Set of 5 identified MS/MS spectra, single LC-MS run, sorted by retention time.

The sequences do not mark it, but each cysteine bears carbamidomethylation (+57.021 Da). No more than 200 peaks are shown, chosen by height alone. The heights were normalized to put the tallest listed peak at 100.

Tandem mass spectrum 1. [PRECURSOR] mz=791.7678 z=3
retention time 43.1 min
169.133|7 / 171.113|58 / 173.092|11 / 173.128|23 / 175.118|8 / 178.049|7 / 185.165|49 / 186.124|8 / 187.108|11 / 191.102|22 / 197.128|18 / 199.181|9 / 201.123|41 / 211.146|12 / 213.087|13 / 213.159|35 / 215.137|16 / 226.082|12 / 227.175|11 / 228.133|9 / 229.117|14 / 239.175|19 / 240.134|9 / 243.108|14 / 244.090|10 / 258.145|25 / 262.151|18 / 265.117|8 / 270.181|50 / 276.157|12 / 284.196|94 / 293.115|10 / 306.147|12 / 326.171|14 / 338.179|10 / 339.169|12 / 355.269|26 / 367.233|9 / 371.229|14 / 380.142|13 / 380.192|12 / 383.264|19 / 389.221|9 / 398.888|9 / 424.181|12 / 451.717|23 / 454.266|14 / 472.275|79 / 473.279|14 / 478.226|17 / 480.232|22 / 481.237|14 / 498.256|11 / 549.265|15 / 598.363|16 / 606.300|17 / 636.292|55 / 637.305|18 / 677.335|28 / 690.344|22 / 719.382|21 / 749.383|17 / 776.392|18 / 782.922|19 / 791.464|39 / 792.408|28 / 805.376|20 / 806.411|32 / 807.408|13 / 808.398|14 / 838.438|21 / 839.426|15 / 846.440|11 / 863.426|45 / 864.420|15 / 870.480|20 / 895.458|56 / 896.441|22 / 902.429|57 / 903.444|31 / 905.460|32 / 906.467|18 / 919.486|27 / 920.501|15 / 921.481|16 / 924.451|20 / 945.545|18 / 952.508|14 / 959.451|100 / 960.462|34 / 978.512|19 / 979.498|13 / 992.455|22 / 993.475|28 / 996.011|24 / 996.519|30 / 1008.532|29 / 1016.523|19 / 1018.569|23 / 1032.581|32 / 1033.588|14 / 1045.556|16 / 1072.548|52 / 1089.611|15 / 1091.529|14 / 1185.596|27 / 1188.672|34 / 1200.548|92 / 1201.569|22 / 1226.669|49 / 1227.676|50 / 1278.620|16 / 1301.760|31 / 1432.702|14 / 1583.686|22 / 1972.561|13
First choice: GILVSPTVHGNLLIGPDAM[Oxidation]PVEK [confident]
Modified residues: oxidation on M19 | Chemical formula: C106H177N27O32S
Ions assigned: 276.157 (y2) | 472.275 (y4) | 690.344 (y6) | 805.376 (y7) | 902.429 (y8) | 451.717 (y8(2+)) | 959.451 (y9) | 480.232 (y9(2+)) | 1072.548 (y10) | 952.508 (y18(2+)) | 996.011 (y19(2+)) | 1045.556 (y20(2+)) | 171.113 (b2) | 284.196 (b3) | 383.264 (b4) | 1188.672 (b12) | 1301.760 (b13) | 258.145 (y2-H2O) | 454.266 (y4-H2O) | 1008.532 (y10-CH4SO) | 895.458 (y17-NH3(2+)) | 920.501 (y18-CH4SO(2+)) | 355.269 (a4) | 326.171 (PVE internal) | 606.300 (PTVHGN internal) | 473.279 (y4 iso1) | 960.462 (y9 iso1) | 996.519 (y19(2+) iso1)

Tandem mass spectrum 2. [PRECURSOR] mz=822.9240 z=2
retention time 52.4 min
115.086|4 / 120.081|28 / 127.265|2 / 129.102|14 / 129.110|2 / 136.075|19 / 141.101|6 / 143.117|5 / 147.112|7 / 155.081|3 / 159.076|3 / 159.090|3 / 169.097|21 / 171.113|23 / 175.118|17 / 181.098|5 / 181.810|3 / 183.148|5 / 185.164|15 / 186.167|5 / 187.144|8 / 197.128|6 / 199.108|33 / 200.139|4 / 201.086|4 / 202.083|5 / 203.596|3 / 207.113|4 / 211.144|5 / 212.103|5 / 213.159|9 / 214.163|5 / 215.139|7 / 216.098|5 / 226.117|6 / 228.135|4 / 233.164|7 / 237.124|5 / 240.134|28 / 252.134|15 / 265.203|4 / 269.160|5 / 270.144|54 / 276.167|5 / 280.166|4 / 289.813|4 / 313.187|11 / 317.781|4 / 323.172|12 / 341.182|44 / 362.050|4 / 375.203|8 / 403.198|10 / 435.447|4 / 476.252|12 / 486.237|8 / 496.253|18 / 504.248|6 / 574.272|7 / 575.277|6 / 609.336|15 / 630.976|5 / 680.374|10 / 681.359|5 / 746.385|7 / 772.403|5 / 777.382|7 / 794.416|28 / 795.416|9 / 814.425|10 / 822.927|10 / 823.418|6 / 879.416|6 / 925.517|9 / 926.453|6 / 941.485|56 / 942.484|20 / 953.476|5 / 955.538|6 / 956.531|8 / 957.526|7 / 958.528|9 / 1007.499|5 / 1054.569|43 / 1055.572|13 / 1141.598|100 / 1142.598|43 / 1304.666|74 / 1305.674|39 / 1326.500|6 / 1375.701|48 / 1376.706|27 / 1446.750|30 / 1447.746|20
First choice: TPAAYSLFNALGYTR [confident]
Modified residues: none | Chemical formula: C76H113N19O22
Ions assigned: 175.118 (y1) | 276.167 (y2) | 496.253 (y4) | 609.336 (y5) | 680.374 (y6) | 794.416 (y7) | 941.485 (y8) | 1054.569 (y9) | 1141.598 (y10) | 1304.666 (y11) | 1375.701 (y12) | 1446.750 (y13) | 772.403 (y14(2+)) | 199.108 (b2) | 270.144 (b3) | 341.182 (b4) | 504.248 (b5) | 777.382 (y7-NH3) | 181.098 (b2-H2O) | 252.134 (b3-H2O) | 323.172 (b4-H2O) | 486.237 (b5-H2O) | 171.113 (a2) | 313.187 (a4) | 476.252 (a5) | 822.927 (precursor(2+)) | 141.101 (PA-CO internal) | 169.097 (PA internal) | 240.134 (PAA internal) | 375.203 (LFN internal) | 403.198 (PAAY internal) | 120.081 (imm. F) | 136.075 (imm. Y) | 795.416 (y7 iso1) | 942.484 (y8 iso1) | 1055.572 (y9 iso1) | 1142.598 (y10 iso1) | 1305.674 (y11 iso1) | 1376.706 (y12 iso1) | 1447.746 (y13 iso1)

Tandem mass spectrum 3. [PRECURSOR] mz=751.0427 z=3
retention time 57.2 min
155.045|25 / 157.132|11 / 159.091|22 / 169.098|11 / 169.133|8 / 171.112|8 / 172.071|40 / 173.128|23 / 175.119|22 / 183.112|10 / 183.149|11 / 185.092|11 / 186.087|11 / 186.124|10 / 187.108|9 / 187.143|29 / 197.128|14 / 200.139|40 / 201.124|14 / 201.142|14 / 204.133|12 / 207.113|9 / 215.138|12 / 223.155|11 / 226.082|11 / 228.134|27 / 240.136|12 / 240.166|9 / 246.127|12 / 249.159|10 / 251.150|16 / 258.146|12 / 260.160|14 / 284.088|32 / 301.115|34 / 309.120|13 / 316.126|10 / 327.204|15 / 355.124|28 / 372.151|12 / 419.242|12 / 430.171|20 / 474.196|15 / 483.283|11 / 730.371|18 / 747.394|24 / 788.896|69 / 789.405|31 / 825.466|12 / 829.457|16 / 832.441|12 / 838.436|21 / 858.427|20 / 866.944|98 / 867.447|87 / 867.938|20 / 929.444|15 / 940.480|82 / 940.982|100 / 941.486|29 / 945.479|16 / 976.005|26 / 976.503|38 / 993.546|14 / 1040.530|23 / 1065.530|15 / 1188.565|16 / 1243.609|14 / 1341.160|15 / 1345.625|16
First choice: GNEAFGVTIQMLQDGRDLMR [fairly confident]
Modified residues: none | Chemical formula: C94H155N29O31S2
Ions assigned: 175.119 (y1) | 419.242 (y3) | 747.394 (y6) | 788.896 (y13(2+)) | 838.436 (y14(2+)) | 866.944 (y15(2+)) | 940.480 (y16(2+)) | 976.005 (y17(2+)) | 1040.530 (y18(2+)) | 172.071 (b2) | 301.115 (b3) | 372.151 (b4) | 730.371 (y6-NH3) | 1345.625 (y11-NH3) | 858.427 (y15-NH3(2+)) | 155.045 (b2-NH3) | 284.088 (b3-NH3) | 355.124 (b4-NH3) | 1243.609 (b12-H2O) | 173.128 (VT-CO internal) | 183.112 (VT-H2O internal) | 187.143 (TI-CO internal) | 197.128 (TI-H2O internal) | 201.124 (VT internal) | 215.138 (TI internal) | 240.136 (GVT-H2O internal) | 258.146 (GVT internal) | 789.405 (y13(2+) iso1) | 867.447 (y15(2+) iso1) | 940.982 (y16(2+) iso1) | 941.486 (y16(2+) iso2) | 976.503 (y17(2+) iso1)

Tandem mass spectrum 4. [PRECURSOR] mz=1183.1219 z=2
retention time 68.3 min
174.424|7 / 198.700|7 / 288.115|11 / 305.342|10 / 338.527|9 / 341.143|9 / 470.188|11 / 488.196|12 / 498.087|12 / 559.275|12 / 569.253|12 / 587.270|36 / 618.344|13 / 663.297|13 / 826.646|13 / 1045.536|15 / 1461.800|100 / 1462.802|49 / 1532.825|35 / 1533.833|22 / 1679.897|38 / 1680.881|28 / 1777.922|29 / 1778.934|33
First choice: DATAEVVFAPTFVNLTAAVEATK [fairly confident]
Modified residues: none | Chemical formula: C107H169N25O35
Ions assigned: 618.344 (y6) | 1461.800 (y14) | 1532.825 (y15) | 1679.897 (y16) | 288.115 (b3) | 488.196 (b5) | 587.270 (b6) | 341.143 (b4-H2O) | 470.188 (b5-H2O) | 569.253 (b6-H2O) | 1462.802 (y14 iso1) | 1533.833 (y15 iso1)

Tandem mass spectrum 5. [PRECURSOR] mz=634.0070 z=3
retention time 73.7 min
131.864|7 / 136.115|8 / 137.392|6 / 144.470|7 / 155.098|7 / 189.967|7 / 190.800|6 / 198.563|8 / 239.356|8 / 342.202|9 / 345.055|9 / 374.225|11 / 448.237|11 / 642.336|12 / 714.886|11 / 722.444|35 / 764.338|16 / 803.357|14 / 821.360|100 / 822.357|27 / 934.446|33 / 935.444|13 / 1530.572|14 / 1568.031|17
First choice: APVDLLILMLGSNDCIR [fairly confident]
Modified residues: only the fixed ones | Chemical formula: C82H142N22O25S2
Ions assigned: 448.237 (y3) | 764.338 (y6) | 821.360 (y7) | 934.446 (y8) | 722.444 (b7) | 803.357 (y7-H2O) | 342.202 (DLL internal) | 822.357 (y7 iso1) | 935.444 (y8 iso1)

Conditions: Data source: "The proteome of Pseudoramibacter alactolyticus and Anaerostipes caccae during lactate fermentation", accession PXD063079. Organisms in this study: Anaerostipes caccae and Pseudoramibacter alactolyticus. The sample: material: cells; time: mid-exponential phase. The digest was prepared with trypsin. Acquisition: HCD on Q Exactive.